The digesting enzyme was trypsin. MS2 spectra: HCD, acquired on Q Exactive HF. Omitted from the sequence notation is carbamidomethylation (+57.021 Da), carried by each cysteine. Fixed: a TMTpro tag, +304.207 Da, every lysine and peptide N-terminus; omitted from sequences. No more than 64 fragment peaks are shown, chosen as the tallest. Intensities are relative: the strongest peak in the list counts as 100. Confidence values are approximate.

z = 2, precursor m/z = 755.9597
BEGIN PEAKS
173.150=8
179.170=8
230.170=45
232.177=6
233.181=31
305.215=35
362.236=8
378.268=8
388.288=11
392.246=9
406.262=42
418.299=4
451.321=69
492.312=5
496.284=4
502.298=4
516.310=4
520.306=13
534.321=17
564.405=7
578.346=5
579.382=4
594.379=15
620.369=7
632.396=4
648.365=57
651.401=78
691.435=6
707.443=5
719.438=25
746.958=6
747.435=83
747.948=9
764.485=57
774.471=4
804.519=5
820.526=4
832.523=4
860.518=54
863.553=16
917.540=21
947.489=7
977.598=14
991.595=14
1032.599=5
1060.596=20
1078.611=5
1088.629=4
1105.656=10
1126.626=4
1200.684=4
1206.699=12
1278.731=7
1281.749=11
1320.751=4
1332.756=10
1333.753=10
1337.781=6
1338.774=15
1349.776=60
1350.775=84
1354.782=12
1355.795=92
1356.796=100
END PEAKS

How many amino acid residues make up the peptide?
A total of 8 residues.

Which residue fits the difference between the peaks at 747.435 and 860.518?
It works out to 113.083, which fits leucine or isoleucine (L/I) (residue mass 113.084).

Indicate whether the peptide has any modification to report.
Yes. Mods: methylation on E7.

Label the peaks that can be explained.
451.321 = y1 +K; 594.379 = y2 +E(+14.02); 651.401 = y3 +G; 764.485 = y4 +L; 863.553 = y5 +V; 977.598 = y6 +N; 1105.656 = y7 +Q; 406.262 = b1 +T; 534.321 = b2 +Q; 648.365 = b3 +N; 747.435 = b4 +V; 860.518 = b5 +L; 917.540 = b6 +G; 1060.596 = b7 +E(+14.02); 1088.629 = y7-NH3; 516.310 = b2-H2O; 378.268 = a1; 620.369 = a3; 719.438 = a4; 832.523 = a5; 1032.599 = a7; 746.958 = precursor-H2O(2+); 305.215 = cleaved tag

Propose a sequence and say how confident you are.
TQNVLGE(+14.02)K - very likely, 90%

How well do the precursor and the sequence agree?
Calculation gives m/z 755.9579, hence an error of +2.4 ppm.